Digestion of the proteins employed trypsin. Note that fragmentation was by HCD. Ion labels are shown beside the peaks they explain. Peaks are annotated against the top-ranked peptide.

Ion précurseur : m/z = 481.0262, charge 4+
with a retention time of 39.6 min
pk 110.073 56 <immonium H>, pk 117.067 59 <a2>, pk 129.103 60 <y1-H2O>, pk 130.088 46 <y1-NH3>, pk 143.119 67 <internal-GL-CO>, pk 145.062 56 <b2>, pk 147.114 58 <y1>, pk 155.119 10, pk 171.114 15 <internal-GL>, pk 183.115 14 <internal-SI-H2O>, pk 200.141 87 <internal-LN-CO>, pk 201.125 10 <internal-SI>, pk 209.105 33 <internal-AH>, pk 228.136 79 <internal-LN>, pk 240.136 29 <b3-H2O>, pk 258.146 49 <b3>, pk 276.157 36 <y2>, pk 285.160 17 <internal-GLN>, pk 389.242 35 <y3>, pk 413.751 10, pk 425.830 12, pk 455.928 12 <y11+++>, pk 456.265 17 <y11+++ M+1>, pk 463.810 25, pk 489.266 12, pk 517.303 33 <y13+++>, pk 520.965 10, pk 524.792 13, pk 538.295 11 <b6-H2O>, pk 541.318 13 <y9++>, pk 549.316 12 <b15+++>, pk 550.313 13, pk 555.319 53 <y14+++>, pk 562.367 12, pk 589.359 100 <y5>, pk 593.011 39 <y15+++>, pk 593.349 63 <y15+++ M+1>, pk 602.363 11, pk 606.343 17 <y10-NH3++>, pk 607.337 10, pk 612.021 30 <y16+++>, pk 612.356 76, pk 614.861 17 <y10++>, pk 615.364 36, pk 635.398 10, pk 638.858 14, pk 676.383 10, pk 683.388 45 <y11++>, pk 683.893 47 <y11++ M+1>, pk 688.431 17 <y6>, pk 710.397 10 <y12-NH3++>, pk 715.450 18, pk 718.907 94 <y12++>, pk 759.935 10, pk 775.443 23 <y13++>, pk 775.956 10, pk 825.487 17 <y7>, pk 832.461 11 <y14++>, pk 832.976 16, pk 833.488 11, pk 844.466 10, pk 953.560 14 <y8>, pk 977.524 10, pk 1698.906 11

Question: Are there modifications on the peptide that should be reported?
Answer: The answer is no.

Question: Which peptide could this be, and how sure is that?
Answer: SGLNIAHFKQHVSIIEK (confidence 99%)

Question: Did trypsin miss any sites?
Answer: Yes; the enzyme missed 1, after K9.

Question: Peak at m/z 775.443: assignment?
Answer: mz=775.443; ion=y13++; description=the last 13 residues (IAHFKQHVSIIEK), charge 2+

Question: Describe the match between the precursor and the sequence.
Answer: Calculated m/z 481.0218 implies an error of +9.1 ppm.

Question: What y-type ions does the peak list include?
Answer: y1, y2, y3, y5, y6, y7, y8, y9, y10, y11, y12, y13, y14, y15 and y16.